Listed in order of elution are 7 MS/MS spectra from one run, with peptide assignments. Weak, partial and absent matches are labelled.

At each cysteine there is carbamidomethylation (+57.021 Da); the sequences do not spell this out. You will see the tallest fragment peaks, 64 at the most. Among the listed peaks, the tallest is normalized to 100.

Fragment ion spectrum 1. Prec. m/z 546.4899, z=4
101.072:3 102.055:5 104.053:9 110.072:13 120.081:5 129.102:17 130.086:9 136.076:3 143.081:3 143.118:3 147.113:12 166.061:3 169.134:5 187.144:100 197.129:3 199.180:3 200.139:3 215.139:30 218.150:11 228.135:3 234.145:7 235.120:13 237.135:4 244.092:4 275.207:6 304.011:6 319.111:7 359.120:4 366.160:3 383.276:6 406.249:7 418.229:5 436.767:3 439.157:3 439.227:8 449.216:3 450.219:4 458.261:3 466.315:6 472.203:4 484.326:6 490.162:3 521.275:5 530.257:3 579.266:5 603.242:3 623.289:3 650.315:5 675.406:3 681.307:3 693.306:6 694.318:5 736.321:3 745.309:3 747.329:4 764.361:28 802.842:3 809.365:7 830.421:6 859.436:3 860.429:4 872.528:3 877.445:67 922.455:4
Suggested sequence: MPHVNN(+0.98)EDGEHIDFEAEAK (70%)
Peak identities: y1-H2O = 129.102 | immonium H = 110.072 | y1 = 147.113 | y2 = 218.150 | immonium M = 104.053 | y1-NH3 = 130.086 | y7 = 809.365 | immonium F = 120.081 | immonium E = 102.055 | b5 = 579.266 | y4 = 418.229 | y8 = 922.455 | y9²⁺ = 530.257 | b3 = 366.160 | y11²⁺ = 623.289 | b13²⁺ = 745.309 | y2-H2O = 200.139 | y14²⁺ = 802.842 | y13-H2O²⁺ = 736.321

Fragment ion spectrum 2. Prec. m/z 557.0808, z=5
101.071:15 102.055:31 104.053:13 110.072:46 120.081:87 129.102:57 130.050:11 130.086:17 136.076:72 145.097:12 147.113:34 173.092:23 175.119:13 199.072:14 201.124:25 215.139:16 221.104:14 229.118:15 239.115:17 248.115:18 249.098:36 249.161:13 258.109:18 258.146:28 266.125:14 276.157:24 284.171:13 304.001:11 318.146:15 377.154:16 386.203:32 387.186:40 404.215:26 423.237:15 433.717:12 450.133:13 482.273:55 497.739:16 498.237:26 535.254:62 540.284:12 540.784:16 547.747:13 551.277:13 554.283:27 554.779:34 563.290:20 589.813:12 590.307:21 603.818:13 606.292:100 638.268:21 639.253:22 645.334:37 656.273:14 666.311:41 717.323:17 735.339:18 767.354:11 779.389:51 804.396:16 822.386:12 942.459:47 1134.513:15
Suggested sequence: QHQFDKVELVAITHPSQSEAMQEK with an M+1 precursor (90%)
PTMs: none; Cleavages seen: 11 of 23; Protein's organism: Helicobacter cinaedi
Peak identities: y5 = 606.292 | immonium F = 120.081 | y4 = 535.254 | y1-H2O = 129.102 | immonium H = 110.072 | y3-NH3 = 387.186 | b2-NH3 = 249.098 | y1 = 147.113 | b9-NH3²⁺ = 554.779 | y3-H2O = 386.203 | immonium E = 102.055 | y2-H2O = 258.146 | b9-H2O²⁺ = 554.283 | b8-NH3²⁺ = 498.237 | y3 = 404.215 | int VE-CO = 201.124 | y2 = 276.157 | b5-NH3 = 639.253 | b5-H2O = 638.268 | y16³⁺ = 590.307 | b9²⁺ = 563.290 | int QE = 258.109 | b2-H2O = 248.115 | y6 = 735.339 | y6-H2O = 717.323 | int TH = 239.115 | y1-NH3 = 130.086 | int IT = 215.139 | b3-NH3 = 377.154 | b8-H2O²⁺ = 497.739 | int VE = 229.118 | a1 = 101.071 | int AITH = 423.237 | y10 = 1134.513 | b2 = 266.125 | int TH-H2O = 221.104 | b5 = 656.273 | b10-H2O²⁺ = 603.818 | immonium M = 104.053 | b7-NH3²⁺ = 433.717 | b6-NH3 = 767.354

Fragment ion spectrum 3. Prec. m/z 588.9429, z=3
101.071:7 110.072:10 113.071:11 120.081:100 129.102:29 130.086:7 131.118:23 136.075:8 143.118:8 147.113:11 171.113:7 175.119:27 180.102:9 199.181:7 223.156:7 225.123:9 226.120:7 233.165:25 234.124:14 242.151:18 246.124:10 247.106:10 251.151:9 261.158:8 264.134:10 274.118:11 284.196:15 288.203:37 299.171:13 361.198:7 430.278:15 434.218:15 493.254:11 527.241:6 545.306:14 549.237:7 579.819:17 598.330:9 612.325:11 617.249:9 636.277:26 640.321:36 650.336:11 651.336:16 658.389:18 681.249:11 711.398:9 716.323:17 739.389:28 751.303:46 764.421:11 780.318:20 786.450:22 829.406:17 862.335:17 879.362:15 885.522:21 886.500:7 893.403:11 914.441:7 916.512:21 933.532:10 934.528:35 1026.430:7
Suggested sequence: HIQGGFVFQN(+0.98)SDCVR (99%)
PTMs: deamidation on N10; Cleavages seen: 9 of 14; Protein's organism: Helicobacter cinaedi
Peak identities: immonium F = 120.081 | y6 = 751.303 | b6 = 640.321 | b7 = 739.389 | y1 = 175.119 | y5 = 636.277 | y7-NH3 = 862.335 | y3 = 434.218 | y7 = 879.362 | int IQG = 299.171 | b5 = 493.254 | a6 = 612.325 | immonium H = 110.072 | a7 = 711.398 | b2 = 251.151 | b3-H2O = 361.198 | immonium Q = 101.071 | y8 = 1026.430 | a2 = 223.156

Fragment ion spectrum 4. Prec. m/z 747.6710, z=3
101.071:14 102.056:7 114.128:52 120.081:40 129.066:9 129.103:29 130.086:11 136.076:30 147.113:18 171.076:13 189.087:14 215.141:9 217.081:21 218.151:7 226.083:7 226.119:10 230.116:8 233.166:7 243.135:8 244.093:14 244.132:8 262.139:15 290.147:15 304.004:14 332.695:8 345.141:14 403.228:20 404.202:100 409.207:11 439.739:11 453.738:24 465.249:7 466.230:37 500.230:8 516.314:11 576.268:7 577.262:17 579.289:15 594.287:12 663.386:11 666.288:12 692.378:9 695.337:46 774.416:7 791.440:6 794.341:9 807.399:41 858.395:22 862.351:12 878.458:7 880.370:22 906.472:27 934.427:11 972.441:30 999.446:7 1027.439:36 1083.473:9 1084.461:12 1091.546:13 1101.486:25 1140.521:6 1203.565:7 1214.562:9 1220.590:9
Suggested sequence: TN(+0.98)QYDKEFIENYTQGFDK (98%)
PTMs: deamidation on N2; Cleavages seen: 13 of 17; Protein's organism: Helicobacter cinaedi
Peak identities: y6 = 695.337 | immonium F = 120.081 | y4 = 466.230 | b8 = 1027.439 | y8 = 972.441 | immonium Y = 136.076 | y1-H2O = 129.103 | y9 = 1101.486 | b7 = 880.370 | y7 = 858.395 | b2 = 217.081 | y1 = 147.113 | y5-NH3 = 577.262 | y2 = 262.139 | int N(+0.98)Q = 244.093 | immonium Q = 101.071 | a2 = 189.087 | b3 = 345.141 | b7-H2O = 862.351 | y5 = 594.287 | y9-NH3 = 1084.461 | y1-NH3 = 130.086 | y3 = 409.207 | int IE-CO = 215.141 | y10 = 1214.562 | y9-H2O = 1083.473 | int TQ = 230.116 | int IE = 243.135 | y2-H2O = 244.132 | immonium E = 102.056 | a8 = 999.446 | b9 = 1140.521

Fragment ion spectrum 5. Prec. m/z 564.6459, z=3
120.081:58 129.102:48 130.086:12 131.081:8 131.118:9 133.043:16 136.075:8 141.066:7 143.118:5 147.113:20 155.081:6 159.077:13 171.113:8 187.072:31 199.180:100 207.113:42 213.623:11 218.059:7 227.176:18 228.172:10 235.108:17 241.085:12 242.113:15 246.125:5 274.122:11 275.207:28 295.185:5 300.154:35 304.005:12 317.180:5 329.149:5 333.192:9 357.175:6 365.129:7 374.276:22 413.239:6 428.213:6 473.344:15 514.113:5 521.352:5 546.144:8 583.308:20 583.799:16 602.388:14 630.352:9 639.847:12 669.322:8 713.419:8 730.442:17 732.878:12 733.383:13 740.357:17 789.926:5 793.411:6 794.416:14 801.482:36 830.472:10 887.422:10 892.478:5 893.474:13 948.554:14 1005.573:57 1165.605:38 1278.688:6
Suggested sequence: LLGELCGFAQEVVKK with an M+1 precursor (99%)
PTMs: only the fixed ones; Cleavages seen: 12 of 14
Peak identities: a2 = 199.180 | immonium F = 120.081 | y9 = 1005.573 | y1-H2O = 129.102 | y10 = 1165.605 | y7 = 801.482 | int LGE = 300.154 | int GE = 187.072 | y2 = 275.207 | y3 = 374.276 | y10²⁺ = 583.308 | y1 = 147.113 | b2 = 227.176 | y6 = 730.442 | immonium C(cam) = 133.043 | y4 = 473.344 | y8 = 948.554 | y5 = 602.388 | y13²⁺ M+1 = 733.383 | int GE-CO = 159.077 | y1-NH3 = 130.086 | y11²⁺ = 639.847 | y13²⁺ = 732.878 | int LC = 274.122 | int VK = 228.172 | y6-NH3 = 713.419 | int LG = 171.113 | int CG = 218.059 | int CGF = 365.129 | b4 = 413.239 | int AQEV = 428.213 | y11 = 1278.688 | int QEV = 357.175 | int LC-CO = 246.125 | int LG-CO = 143.118

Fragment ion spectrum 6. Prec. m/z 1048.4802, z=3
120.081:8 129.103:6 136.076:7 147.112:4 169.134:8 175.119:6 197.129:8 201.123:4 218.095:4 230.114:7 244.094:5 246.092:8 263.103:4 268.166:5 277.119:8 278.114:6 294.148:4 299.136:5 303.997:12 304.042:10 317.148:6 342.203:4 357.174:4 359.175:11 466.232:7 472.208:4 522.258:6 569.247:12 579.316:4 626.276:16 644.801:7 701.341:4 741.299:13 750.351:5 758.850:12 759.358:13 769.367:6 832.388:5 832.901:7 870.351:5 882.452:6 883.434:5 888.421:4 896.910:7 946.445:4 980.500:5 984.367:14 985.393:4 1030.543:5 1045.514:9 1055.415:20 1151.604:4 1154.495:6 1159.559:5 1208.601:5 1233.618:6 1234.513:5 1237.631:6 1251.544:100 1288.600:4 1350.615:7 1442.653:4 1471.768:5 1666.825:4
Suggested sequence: KHNPYELYNELDFEVPVANEGDCYAR with an M+1 precursor (99%)
PTMs: only the fixed ones; Cleavages seen: 17 of 25; Protein's organism: Helicobacter cinaedi
Peak identities: y11 = 1251.544 | y9 = 1055.415 | y11²⁺ = 626.276 | y8 = 984.367 | y6 = 741.299 | b12²⁺ M+1 = 759.358 | y4 = 569.247 | b12²⁺ = 758.850 | b8 = 1045.514 | int VP-CO = 169.134 | int VP = 197.129 | immonium F = 120.081 | int FE = 277.119 | b10²⁺ = 644.801 | b14²⁺ = 896.910 | y12 = 1350.615 | immonium Y = 136.076 | y1 = 175.119 | y10 = 1154.495 | b7 = 882.452 | b6 = 769.367 | int YN = 278.114 | b13²⁺ = 832.388 | int PVA = 268.166 | int NE = 244.094 | y11-NH3 = 1234.513 | b9 = 1159.559 | y7 = 870.351 | b12-NH3²⁺ = 750.351 | int NEL = 357.174 | b11²⁺ = 701.341 | b15²⁺ = 946.445 | int DF = 263.103 | b10 = 1288.600

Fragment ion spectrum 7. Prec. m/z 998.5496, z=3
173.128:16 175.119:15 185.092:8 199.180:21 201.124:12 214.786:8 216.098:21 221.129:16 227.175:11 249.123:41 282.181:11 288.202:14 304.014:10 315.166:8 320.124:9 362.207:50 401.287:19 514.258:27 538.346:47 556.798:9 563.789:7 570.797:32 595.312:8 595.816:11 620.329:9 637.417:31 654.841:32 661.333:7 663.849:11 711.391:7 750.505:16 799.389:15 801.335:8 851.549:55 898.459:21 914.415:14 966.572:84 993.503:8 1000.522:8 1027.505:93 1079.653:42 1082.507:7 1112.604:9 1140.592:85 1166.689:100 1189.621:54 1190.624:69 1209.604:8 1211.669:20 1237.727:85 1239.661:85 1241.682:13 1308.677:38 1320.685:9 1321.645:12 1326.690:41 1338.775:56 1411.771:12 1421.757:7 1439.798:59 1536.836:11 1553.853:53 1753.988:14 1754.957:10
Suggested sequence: IIGERDDVELVSINTTASIDTLVHLLR with an M+1 precursor (99%)
PTMs: none; Cleavages seen: 20 of 26; Protein's organism: Helicobacter cinaedi
Peak identities: y10 = 1166.689 | b9 = 1027.505 | b10 = 1140.592 | y11 = 1237.727 | b11 = 1239.661 | y8 = 966.572 | y12 = 1338.775 | y7 = 851.549 | y14 = 1553.853 | y4 = 538.346 | y9 = 1079.653 | b12 = 1326.690 | b12-H2O = 1308.677 | b12-H2O²⁺ = 654.841 | b10²⁺ = 570.797 | y5 = 637.417 | b9²⁺ = 514.258 | a2 = 199.180 | int NT = 216.098 | b8 = 898.459 | a11 = 1211.669 | y3 = 401.287 | int SI-CO = 173.128 | y6 = 750.505 | b7 = 799.389 | y1 = 175.119 | y2 = 288.202 | y16 = 1753.988 | int SI = 201.124 | y14-NH3 = 1536.836 | b12²⁺ = 663.849 | b2 = 227.175 | b11²⁺ = 620.329 | int SIN = 315.166 | b13-H2O²⁺ = 711.391 | b13-H2O = 1421.757

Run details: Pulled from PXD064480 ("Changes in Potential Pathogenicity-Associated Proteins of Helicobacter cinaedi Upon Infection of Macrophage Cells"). The analysed material came from Helicobacter cinaedi CCUG 18818 = ATCC BAA-847. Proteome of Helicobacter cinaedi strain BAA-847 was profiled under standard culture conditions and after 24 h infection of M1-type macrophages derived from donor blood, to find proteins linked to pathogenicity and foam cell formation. Conditions of this sample: strain: ATCC BAA-847. The proteins had been digested by trypsin. These spectra were measured on Q Exactive HF.